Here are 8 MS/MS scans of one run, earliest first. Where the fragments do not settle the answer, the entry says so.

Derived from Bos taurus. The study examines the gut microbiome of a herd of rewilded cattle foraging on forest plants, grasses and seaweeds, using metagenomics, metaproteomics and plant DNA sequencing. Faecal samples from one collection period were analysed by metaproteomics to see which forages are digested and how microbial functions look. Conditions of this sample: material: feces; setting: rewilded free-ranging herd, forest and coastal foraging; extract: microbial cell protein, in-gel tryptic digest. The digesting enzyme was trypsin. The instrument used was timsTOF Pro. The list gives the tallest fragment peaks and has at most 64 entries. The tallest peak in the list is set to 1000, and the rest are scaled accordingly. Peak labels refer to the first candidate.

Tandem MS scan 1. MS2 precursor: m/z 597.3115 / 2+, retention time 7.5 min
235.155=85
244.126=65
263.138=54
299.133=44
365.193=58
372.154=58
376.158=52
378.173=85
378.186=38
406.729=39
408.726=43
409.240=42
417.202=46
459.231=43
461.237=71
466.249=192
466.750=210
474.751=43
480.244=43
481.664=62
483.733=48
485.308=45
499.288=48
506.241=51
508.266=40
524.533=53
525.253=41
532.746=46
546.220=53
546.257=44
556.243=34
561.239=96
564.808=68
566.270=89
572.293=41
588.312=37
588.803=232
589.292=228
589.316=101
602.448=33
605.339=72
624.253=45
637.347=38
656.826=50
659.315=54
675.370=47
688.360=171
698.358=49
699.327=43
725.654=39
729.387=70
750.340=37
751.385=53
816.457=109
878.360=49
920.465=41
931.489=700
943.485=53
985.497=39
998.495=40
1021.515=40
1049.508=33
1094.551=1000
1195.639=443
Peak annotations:
461.237	y(4)
589.292	y(5) +Q
688.360	y(6) +V
816.457	y(7) +K
408.726	y(7)²⁺
931.489	y(8) +D
466.249	y(8)²⁺
1094.551	y(9) +Y
263.138	b(2) +VY
378.173	b(3) +D
605.339	b(5) +KV
588.312	precursor-H2O²⁺
588.803	precursor-NH3²⁺
372.154	int(QNE)
466.750	y(8)²⁺+i
What it could be:
1. VYDKVQNEAK | 99%

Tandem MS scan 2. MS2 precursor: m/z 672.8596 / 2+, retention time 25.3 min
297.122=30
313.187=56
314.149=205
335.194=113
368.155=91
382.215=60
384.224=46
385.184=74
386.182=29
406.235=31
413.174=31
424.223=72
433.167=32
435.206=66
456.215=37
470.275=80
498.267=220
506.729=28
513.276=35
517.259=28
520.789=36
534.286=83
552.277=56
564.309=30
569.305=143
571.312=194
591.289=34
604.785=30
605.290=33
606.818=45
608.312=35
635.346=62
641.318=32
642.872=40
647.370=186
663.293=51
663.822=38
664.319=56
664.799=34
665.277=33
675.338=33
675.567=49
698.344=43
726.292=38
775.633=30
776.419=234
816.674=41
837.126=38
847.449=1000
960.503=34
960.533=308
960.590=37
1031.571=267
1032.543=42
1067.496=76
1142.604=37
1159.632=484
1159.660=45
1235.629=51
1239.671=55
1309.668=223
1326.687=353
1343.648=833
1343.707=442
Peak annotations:
335.194	y(3) +TSK
406.235	y(4) +A
534.286	y(5) +Q
647.370	y(6) +I
776.419	y(7) +E
847.449	y(8) +A
424.223	y(8)²⁺
960.533	y(9) +L
1031.571	y(10) +A
1159.632	y(11) +Q
314.149	b(3) +GQQ
385.184	b(4) +A
498.267	b(5) +L
569.305	b(6) +A
698.344	b(7) +E
517.259	y(5)-NH3
1142.604	y(11)-NH3
571.312	y(11)-H2O²⁺
635.346	y(12)-H2O²⁺
297.122	b(3)-NH3
368.155	b(4)-NH3
552.277	b(6)-NH3
470.275	a(5)
313.187	int(QAL)
384.224	int(QALA)
What it could be:
1. GQQALAEIQATSK | 99%

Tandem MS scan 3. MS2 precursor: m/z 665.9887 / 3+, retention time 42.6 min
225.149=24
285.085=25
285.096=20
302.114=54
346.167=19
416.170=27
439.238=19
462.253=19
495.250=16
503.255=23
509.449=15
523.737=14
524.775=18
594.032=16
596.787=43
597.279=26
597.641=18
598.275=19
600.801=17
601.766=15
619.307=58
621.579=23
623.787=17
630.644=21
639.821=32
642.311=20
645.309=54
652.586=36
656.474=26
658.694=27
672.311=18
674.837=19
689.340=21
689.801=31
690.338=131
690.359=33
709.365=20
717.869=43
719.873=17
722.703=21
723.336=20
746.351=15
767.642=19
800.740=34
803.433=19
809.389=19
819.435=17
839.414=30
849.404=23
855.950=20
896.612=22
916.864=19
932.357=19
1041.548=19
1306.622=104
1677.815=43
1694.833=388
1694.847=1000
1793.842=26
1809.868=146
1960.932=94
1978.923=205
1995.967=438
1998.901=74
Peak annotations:
619.307	y(6)
803.433	y(8) +IA
717.869	y(14)²⁺
1694.847	y(16) +PY
1809.868	y(17) +D
302.114	b(2) +WD
690.338	b(5) +PYK
597.279	b(10)²⁺
1306.622	b(11) +I
689.340	b(12)²⁺ +A
709.365	y(14)-NH3²⁺
1677.815	y(16)-NH3
839.414	y(16)-NH3²⁺
672.311	b(5)-H2O
645.309	b(11)-NH3²⁺
1995.967	precursor
What it could be:
1. WDPYKQGFGNIATNAEGK | 90%

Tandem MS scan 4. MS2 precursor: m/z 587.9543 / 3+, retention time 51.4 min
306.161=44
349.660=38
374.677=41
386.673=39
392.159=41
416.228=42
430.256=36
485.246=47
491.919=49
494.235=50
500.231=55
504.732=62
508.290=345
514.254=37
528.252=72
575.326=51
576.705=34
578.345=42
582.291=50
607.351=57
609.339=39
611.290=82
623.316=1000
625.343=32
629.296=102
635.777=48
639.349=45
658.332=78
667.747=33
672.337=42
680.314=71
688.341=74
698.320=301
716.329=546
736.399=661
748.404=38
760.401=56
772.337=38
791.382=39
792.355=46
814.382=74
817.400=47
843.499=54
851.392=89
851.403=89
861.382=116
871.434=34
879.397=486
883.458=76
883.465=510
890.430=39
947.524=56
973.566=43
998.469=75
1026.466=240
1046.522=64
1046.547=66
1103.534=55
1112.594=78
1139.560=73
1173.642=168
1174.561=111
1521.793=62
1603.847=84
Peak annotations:
508.290	y(4)
623.316	y(5) +D
736.399	y(6) +L
883.465	y(7) +F
1046.522	y(8) +Y
528.252	b(6)
629.296	b(7) +T
716.329	b(8) +S
879.397	b(9) +Y
1026.466	b(10) +F
1139.560	b(11) +L
611.290	b(7)-H2O
698.320	b(8)-H2O
349.660	b(8)-H2O²⁺
861.382	b(9)-H2O
504.732	b(10)-H2O²⁺
688.341	a(8)
851.403	a(9)
998.469	a(10)
What it could be:
1. ARGGEGTSYFLDFSVR | 90%

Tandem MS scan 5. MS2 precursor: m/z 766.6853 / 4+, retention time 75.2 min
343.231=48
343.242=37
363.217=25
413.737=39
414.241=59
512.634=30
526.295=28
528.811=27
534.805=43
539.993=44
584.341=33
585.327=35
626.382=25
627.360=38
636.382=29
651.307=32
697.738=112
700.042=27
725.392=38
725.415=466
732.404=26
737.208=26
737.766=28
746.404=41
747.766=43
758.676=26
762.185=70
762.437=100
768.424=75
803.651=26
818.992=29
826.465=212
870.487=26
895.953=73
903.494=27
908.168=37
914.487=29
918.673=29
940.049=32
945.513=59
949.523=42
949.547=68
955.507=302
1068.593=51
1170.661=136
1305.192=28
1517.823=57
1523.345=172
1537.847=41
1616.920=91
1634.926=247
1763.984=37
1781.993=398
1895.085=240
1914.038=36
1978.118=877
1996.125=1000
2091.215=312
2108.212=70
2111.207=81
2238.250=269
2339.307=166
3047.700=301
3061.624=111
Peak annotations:
343.231	y(3) +PVK
725.415	y(7)
363.217	y(7)²⁺
826.465	y(8) +T
413.737	y(8)²⁺
955.507	y(9) +E
1068.593	y(10) +I
534.805	y(10)²⁺
585.327	y(11)²⁺ +T
1914.038	y(18)
768.424	b(14)²⁺
512.634	b(14)³⁺
1634.926	b(15) +V
1781.993	b(16) +F
1895.085	b(17) +I
1996.125	b(18) +T
2238.250	b(20) +IE
2339.307	b(21) +T
526.295	y(10)-NH3²⁺
870.487	y(16)-H2O²⁺
1517.823	b(14)-H2O
1616.920	b(15)-H2O
1763.984	b(16)-H2O
1978.118	b(18)-H2O
2091.215	b(19)-H2O
762.185	precursor-H2O⁴⁺
762.437	precursor-NH3⁴⁺
What it could be:
1. VFTVDHKLLPVGQTVFITIETPDGIPVK | 90%

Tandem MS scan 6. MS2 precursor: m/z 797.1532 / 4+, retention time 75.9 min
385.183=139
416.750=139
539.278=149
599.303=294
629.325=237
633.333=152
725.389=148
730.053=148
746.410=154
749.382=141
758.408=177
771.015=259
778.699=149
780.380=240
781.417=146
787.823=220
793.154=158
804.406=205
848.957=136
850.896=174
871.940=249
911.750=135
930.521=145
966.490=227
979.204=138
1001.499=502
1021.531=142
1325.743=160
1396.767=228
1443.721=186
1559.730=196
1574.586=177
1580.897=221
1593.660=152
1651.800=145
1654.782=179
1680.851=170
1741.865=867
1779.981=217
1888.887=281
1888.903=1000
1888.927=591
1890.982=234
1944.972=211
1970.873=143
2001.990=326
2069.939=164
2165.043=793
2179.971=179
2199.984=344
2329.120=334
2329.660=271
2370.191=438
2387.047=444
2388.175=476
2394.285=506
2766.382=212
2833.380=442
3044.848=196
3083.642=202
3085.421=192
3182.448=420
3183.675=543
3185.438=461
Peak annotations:
930.521	y(8)
1741.865	y(15)
1888.903	y(16) +M[Oxidation]
2001.990	y(17) +L
1001.499	y(17)²⁺
2165.043	y(18) +Y
2766.382	y(23)
1021.531	b(9)
1559.730	b(13)
780.380	b(13)²⁺
What it could be:
1. AKGYPIDLYYLM[Oxidation]DLSYSM[Oxidation]VDDLVNVKK | 90%

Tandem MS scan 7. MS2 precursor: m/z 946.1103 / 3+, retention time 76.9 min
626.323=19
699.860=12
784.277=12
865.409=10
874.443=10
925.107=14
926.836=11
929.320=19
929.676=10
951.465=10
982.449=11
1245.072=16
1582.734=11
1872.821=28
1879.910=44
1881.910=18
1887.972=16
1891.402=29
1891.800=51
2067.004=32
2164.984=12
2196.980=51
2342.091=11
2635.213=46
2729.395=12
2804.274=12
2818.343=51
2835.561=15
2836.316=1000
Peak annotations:
874.443	y(8)
1582.734	y(14)
2067.004	y(18)
2342.091	y(20) +M[Oxidation]Q
1245.072	y(21)²⁺ +F
2196.980	b(18)
2836.316	precursor
What it could be:
1. SLM[Oxidation]FM[Oxidation]QWGQLLDHDLDFSPEPAAR | 90%

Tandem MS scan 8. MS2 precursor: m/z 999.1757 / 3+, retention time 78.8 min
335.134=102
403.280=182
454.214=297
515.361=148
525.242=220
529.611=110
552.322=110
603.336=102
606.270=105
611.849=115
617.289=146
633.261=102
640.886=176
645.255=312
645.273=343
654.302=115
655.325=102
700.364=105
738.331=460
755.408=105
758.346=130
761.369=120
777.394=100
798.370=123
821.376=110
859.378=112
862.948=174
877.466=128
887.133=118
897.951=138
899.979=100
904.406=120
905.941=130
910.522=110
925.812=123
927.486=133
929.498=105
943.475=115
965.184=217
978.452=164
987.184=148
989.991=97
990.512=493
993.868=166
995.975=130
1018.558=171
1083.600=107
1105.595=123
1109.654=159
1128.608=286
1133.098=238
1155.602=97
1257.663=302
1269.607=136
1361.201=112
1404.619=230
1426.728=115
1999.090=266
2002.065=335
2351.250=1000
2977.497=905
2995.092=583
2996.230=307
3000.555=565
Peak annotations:
515.361	y(4)
2351.250	y(21)
1257.663	y(22)²⁺ +Y
925.812	y(25)³⁺ +GGF
335.134	b(4)
645.273	b(6) +FY
1404.619	b(13)
What it could be:
1. YGGGFYSTQDTINAIEGLTEYSLLVRK | 60%